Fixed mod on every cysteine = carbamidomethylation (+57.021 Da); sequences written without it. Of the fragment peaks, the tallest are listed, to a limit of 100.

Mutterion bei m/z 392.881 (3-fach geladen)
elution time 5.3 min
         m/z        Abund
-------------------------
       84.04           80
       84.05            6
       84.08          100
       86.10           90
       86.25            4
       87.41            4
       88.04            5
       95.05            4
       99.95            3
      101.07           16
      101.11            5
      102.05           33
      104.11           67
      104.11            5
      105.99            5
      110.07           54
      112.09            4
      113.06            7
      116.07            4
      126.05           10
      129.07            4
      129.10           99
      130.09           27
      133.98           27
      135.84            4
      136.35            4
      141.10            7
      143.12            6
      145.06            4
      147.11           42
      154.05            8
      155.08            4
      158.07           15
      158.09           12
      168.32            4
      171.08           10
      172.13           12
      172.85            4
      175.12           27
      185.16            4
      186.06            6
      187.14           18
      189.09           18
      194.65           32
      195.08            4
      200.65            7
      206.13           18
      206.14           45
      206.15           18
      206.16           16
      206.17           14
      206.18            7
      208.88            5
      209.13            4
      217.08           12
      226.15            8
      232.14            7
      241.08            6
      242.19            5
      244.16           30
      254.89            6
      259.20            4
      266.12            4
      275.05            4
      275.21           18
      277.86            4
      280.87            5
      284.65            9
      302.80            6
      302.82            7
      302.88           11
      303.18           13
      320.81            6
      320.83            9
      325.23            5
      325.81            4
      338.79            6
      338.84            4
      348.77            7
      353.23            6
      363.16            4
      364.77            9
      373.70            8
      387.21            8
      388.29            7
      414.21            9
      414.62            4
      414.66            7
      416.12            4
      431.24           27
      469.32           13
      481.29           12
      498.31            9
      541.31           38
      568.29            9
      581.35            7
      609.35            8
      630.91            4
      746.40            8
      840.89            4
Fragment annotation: 84.04 -> imm Q-NH3; 86.10 -> imm L/I; 101.07 -> imm Q; 110.07 -> imm H; 112.09 -> imm R-NH3; 158.09 -> y1-NH3; 175.12 -> y1; 232.14 -> y2; 284.65 -> y5^2+; 303.18 -> y3; 325.23 -> a3; 353.23 -> b3; 373.70 -> b6^2+; 387.21 -> p-NH3^3+; 414.21 -> y4-NH3; 431.24 -> y4; 481.29 -> b4; 568.29 -> y5; 581.35 -> a5; 609.35 -> b5; 746.40 -> b6
Ranking:
1. [+26.0157]-RGLQQHQAGR - very low, 30%
2. another sequence or form - moderate, 70%
Neutral mass: 1175.621 Da

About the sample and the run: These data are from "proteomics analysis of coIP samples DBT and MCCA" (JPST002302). Sample species: Mus musculus. Experimental condition: treatment: anti-DBT antibody pull-down. Enzyme used for proteolysis: trypsin. How were the spectra acquired? On Q Exactive, using HCD.